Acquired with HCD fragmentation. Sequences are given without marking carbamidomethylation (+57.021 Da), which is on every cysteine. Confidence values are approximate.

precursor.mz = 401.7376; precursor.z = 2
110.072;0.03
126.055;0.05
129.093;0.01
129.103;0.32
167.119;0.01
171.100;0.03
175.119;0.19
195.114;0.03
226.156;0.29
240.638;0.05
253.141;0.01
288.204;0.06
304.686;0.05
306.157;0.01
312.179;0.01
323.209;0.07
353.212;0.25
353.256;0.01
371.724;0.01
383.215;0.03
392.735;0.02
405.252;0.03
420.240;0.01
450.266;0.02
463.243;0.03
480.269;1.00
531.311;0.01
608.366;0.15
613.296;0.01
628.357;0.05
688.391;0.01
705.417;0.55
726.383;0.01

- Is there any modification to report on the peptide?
  No reportable modification.

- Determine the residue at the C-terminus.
  Arginine [R].

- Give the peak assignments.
  110.072 -> imm. H, 167.119 -> a2, 175.119 -> y1, 195.114 -> b2, 226.156 -> PK internal, 240.638 -> y4++, 304.686 -> y5++, 306.157 -> PAH internal, 312.179 -> y2, 323.209 -> b3, 353.212 -> y6++, 383.215 -> y3, 392.735 -> p-H2O++, 463.243 -> y4-NH3, 480.269 -> y4, 608.366 -> y5, 628.357 -> b6, 688.391 -> y6-NH3, 705.417 -> y6

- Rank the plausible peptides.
  * PPKPAHR (99%)

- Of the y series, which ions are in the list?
  y1, y2, y3, y4, y5 and y6.